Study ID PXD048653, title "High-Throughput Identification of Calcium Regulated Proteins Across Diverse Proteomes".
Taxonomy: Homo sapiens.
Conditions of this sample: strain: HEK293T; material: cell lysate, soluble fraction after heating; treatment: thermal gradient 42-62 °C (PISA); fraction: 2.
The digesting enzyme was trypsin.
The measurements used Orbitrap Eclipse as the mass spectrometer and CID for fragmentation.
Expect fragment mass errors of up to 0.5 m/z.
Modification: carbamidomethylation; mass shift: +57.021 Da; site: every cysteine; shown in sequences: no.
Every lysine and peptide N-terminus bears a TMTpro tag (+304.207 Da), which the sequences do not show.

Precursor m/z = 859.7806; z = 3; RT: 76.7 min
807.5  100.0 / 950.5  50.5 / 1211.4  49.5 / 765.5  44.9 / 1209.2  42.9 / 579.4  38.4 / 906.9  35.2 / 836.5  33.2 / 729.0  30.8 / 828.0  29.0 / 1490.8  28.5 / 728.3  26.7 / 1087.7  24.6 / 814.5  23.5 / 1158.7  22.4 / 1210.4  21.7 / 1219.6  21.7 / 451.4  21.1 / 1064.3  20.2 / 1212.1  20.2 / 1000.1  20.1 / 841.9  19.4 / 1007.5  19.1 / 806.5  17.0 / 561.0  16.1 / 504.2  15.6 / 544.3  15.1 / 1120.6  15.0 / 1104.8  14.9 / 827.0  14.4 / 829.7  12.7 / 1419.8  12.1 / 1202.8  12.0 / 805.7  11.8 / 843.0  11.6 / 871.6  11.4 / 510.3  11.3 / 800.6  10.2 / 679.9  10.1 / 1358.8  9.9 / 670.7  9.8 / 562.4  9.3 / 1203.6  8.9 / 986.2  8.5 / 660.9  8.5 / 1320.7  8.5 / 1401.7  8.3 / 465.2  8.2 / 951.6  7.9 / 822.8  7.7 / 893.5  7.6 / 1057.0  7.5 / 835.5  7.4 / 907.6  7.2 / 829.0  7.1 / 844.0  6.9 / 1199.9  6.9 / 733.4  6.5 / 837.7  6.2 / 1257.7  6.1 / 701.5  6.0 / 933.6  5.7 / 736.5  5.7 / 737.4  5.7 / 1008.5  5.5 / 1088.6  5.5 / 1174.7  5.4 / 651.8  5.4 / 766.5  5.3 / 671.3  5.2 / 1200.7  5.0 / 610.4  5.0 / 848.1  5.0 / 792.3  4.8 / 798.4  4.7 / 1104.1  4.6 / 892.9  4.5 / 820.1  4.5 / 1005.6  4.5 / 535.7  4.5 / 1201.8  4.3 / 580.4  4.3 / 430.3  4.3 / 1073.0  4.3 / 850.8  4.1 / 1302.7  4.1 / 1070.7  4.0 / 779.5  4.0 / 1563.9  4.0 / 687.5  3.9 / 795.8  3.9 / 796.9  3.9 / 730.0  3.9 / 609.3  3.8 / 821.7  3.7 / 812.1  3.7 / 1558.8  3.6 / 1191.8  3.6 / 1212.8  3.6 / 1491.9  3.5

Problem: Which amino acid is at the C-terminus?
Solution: K = lysine.

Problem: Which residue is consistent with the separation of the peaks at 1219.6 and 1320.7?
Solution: The peaks are 101.1 apart, matching threonine (T) with residue mass 101.0.

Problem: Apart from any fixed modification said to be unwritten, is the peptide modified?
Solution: No, there is none to report.

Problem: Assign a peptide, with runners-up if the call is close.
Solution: CGGPGCGGLVTVAHNAWQK
Assignment confidence: firm
Alternative assignments: none in contention

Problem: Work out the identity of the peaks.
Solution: 950.5 = y5 or b7 | 765.5 = y3 | 579.4 = y2 | 906.9 = b16^2 | 836.5 = y4 | 1490.8 = b13 | 1087.7 = y6 | 814.5 = b14^2 or y12^2 | 1158.7 = y7 | 1219.6 = b10 | 451.4 = y1 | 1064.3 = b18^2 | 1000.1 = y16^2 or b17^2 | 1007.5 = b8 | 561.0 = b9^2 | 544.3 = y6^2 | 1120.6 = b9 | 1419.8 = b12 | 805.7 = y12-H2O^2 or b14-H2O^2 | 871.6 = b15^2 | 679.9 = y9^2 | 1358.8 = y9 | 660.9 = b11^2 | 1320.7 = b11 | 1401.7 = b12-H2O | 465.2 = b1 | 893.5 = b6 | 1057.0 = y18^2 | 733.4 = b5 | 837.7 = y4 iso1 | 1257.7 = y8 | 933.6 = y5-NH3 | 1008.5 = b8 iso1 | 1088.6 = y6 iso1 | 766.5 = y3 iso1 | 580.4 = y2 iso1 | 1302.7 = b11-H2O | 1491.9 = b13 iso1